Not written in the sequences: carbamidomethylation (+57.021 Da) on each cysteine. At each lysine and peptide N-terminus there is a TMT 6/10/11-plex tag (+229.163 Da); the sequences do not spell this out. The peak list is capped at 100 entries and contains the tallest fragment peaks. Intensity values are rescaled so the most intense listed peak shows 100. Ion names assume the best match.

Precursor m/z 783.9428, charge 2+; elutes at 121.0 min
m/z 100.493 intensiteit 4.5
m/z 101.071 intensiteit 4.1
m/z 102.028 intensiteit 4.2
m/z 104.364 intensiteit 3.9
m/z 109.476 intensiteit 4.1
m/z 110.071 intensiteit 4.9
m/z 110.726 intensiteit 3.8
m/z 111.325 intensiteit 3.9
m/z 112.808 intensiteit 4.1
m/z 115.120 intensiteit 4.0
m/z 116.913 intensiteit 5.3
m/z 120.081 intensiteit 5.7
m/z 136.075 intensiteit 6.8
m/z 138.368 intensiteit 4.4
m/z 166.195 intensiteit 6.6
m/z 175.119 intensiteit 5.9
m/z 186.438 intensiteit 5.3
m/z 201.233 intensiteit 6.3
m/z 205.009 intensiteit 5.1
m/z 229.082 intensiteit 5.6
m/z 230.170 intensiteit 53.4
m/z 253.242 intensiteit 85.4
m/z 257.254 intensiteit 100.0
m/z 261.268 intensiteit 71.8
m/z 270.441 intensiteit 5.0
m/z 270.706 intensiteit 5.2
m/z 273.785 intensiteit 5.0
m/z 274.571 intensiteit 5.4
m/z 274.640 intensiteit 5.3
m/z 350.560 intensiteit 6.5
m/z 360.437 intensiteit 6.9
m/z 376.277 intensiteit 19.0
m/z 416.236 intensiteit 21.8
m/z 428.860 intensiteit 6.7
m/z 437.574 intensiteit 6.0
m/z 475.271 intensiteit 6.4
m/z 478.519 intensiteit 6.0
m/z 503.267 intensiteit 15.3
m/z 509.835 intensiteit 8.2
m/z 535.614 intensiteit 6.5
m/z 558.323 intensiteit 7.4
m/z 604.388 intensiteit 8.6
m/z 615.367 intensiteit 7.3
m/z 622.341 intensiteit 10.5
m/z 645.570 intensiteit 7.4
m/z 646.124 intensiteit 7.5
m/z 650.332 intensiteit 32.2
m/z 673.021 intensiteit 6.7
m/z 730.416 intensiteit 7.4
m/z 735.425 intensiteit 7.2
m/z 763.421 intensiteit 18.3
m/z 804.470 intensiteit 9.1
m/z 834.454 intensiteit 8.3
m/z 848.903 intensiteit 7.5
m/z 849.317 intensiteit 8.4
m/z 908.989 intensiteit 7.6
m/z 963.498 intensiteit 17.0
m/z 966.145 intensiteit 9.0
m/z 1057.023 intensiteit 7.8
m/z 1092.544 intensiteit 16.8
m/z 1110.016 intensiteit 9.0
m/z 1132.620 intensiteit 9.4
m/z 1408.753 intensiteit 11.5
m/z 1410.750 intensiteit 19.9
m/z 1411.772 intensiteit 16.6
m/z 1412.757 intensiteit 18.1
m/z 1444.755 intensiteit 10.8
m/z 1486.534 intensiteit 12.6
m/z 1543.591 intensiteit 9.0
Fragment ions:
ion	m/z
y1	376.28
y3	604.39
y5	804.47
b2	416.24
b3	503.27
b4	650.33
b5	763.42
b6	834.45
b7	963.50
b8	1092.54
a3	475.27
a4	622.34
a5	735.43
imm. F	120.08
cleaved tag	230.17
Interpretation: GESFIAEEVK
Match probability: 0.99
Mods: only the fixed ones
Calculated mass: 1565.8707 Da
Bonds covered: 8 of 9
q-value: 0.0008
From protein: Endoplasmic reticulum resident protein 29 (MGAL_10B002933, A0A8B6FHR2)
Location: 206-215
Precursor neutral mass: 1565.871 Da
Order taken from the database: G1-E2

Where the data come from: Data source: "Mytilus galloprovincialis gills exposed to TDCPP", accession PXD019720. Species: Mytilus galloprovincialis. Conditions of this sample: run type: fraction series; material: gills; mixed conditions: control, solvent control (acetone) and TDCPP 10 µg/L at 7 and 28 days; extract: high pH reversed-phase peptide fraction; fraction: fraction 3. The proteins were cleaved with trypsin. The experiment used LTQ Orbitrap Elite as its mass spectrometer.